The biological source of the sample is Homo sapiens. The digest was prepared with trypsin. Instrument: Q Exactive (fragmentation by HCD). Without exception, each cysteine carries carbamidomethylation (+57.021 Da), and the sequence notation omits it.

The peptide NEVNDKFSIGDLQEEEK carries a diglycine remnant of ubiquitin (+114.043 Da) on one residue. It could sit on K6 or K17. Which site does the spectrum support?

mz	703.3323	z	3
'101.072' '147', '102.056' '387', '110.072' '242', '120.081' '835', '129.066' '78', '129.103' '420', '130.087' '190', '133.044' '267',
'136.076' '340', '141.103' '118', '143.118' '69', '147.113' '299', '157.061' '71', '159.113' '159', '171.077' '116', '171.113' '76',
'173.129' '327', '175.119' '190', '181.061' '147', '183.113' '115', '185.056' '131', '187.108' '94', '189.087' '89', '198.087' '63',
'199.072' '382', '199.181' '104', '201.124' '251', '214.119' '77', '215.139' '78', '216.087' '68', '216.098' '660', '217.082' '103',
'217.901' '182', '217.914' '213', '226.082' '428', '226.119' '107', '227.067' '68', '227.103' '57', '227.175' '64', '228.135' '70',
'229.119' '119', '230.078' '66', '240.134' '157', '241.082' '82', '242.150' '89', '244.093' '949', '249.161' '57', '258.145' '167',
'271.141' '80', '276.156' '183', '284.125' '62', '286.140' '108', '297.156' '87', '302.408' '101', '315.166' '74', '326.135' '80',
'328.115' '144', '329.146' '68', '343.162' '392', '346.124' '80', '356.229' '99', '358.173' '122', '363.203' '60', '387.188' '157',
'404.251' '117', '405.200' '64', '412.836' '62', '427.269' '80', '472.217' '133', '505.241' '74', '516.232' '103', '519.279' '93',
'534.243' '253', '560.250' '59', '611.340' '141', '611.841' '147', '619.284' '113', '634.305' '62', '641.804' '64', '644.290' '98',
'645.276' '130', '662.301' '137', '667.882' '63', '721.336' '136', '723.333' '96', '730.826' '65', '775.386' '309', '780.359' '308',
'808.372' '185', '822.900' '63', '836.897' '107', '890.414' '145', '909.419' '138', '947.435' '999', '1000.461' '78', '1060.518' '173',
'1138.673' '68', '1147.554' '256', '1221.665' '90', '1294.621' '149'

With the modification on K6 there is a fit to y1 at 147.113, y6 at 775.386 and y8 at 947.435; with it on K17 there is not. The peptide is NEVNDK(+114.04)FSIGDLQEEEK; the site is K6.

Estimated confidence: near certain
Assignments: 101.07 = imm Q, 102.06 = imm E, 120.08 = imm F, 129.10 = y1-H2O, 130.09 = y1-NH3, 143.12 = int. IG-CO, 147.11 = y1, 171.11 = int. IG, 173.13 = int. SI-CO, 183.11 = int. SI-H2O, 201.12 = int. SI, 214.12 = int. VN, 216.10 = a2, 226.08 = b2-H2O, 227.07 = b2-NH3, 229.12 = int. EV, 230.08 = int. ND, 242.15 = int. LQ, 244.09 = b2, 258.15 = y2-H2O, 276.16 = y2, 286.14 = int. IGD, 315.17 = a3, 326.14 = b3-NH3, 329.15 = int. VND, 343.16 = b3, 358.17 = int. DK(+114.04), 387.19 = y3-H2O, 405.20 = y3, 472.22 = b7-H2O²⁺, 505.24 = int. DK(+114.04)F, 516.23 = y4-H2O, 534.24 = y4, 619.28 = int. NDK(+114.04)F, 644.29 = y5-H2O, 645.28 = y5-NH3, 662.30 = y5, 775.39 = y6, 890.41 = y7, 947.44 = y8, 1060.52 = y9, 1147.55 = y10, 1294.62 = y11